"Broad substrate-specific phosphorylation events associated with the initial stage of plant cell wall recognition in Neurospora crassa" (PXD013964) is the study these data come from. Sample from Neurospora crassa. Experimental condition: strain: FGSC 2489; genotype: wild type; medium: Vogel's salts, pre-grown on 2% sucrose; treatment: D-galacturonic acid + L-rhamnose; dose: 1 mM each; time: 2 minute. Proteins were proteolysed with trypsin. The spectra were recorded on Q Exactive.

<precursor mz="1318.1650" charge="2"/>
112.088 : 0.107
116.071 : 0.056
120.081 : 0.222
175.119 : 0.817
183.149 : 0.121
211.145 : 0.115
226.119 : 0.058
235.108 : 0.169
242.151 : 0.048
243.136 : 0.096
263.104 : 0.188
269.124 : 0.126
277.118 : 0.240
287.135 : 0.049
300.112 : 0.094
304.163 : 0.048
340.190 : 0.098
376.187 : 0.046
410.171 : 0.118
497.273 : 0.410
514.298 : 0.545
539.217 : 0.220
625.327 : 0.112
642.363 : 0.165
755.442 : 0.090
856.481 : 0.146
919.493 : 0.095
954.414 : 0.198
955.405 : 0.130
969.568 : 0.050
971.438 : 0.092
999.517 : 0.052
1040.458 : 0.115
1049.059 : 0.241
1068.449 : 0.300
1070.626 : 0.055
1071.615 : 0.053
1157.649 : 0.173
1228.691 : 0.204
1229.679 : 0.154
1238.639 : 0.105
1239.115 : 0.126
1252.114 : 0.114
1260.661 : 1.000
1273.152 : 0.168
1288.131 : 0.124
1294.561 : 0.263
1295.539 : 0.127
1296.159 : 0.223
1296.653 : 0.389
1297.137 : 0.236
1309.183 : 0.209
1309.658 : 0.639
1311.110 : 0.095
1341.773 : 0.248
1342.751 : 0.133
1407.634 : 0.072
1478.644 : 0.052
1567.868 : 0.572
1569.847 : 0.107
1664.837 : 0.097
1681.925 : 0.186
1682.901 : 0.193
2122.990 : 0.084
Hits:
#1 DFFEVC(+57.02)RNPEIASTLTLQPIER 99%
Chemical formula: C116H183N31O37S
Mass error: +1.6 ppm
Matched intensity: 75%
Backbone bonds with an ion: 19 of 21
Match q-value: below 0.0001
Protein: Uroporphyrinogen decarboxylase (NCU02771, Q7SE23)
Location: 77-98
Taxon: Neurospora crassa
Order not fixed by the main ion series: P9-E10, P19-I20
Explained peaks:
1260.66	y21^2+
175.12	y1
1309.66	prec-NH3^2+
1567.87	y14
514.30	y4
497.27	y4-NH3
1068.45	b8
1294.56	b10
1341.77	y12
1049.06	y18^2+
277.12	int. FE
120.08	imm. F
539.22	b4
1309.18	prec-H2O^2+
1228.69	y11
954.41	b7
263.10	b2
1681.93	y15
1157.65	y10
235.11	a2
642.36	y5
856.48	y7
183.15	int. PI-CO
410.17	b3
211.15	int. PI
1040.46	a8
1252.11	y21-NH3^2+
625.33	y5-NH3
112.09	imm. R-NH3
243.14	int. EI
919.49	y16^2+
755.44	y6
1407.63	b11
226.12	int. QP
1070.63	y9
1478.64	b12
999.52	y17^2+
969.57	y8
287.14	y2-NH3
242.15	int. LQ
304.16	y2
376.19	int. FEV